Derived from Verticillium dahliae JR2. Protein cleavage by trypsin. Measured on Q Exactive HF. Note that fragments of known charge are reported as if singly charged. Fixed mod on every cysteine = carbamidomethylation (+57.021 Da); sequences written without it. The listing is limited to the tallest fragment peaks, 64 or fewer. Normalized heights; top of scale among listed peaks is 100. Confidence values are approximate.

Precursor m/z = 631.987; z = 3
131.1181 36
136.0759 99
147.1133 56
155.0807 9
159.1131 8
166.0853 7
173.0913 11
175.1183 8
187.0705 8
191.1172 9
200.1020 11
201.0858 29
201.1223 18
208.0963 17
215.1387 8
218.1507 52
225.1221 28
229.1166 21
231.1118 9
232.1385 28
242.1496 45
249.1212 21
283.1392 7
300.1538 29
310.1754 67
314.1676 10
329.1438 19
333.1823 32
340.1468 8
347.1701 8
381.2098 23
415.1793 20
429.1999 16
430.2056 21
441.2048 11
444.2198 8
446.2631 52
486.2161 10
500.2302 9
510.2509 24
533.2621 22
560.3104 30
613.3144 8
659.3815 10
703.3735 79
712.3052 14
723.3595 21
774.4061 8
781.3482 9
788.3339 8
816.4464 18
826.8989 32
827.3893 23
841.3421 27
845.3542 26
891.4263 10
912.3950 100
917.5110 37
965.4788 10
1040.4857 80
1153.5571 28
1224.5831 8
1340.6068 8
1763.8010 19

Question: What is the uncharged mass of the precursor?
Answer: Neutral mass: 1892.939 Da; formula: (m/z − 1.00728) × 3.

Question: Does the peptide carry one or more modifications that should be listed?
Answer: No modifications to list.

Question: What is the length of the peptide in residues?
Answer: Length: 17 residues.

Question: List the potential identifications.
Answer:
#1 IQAELDALKAESDEAYK 99%

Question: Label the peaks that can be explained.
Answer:
Y immonium 136.0759
y1 147.1133
int AE-28 173.0913
int DA 187.0705
int QA 200.1020
int AE 201.0858
int LD-28 201.1223
b2-17 225.1221
int LD 229.1166
b2 242.1496
int LDA 300.1538
y2 310.1754
int AEL 314.1676
int QAE 329.1438
y3 381.2098
y4 510.2509
y6 712.3052
b7-18 723.3595
y15(2+) 826.8989
y7 841.3421
y8 912.3950
y9 1040.4857
y10 1153.5571
y11 1224.5831
y16-17 1763.8010

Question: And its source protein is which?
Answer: Nuclear segregation protein (BJF96_g3504, A0AA44WPT2), residues 208 to 224; it is shared, with other genes numbering 1.

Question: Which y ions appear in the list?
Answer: y1, y2, y3, y4, y6, y7, y8, y9, y10, y11 and y15.

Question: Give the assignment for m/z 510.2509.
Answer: It is y4 at m/z 510.2509: the last 4 residues (EAYK), charge 1+.

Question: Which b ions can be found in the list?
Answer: b2.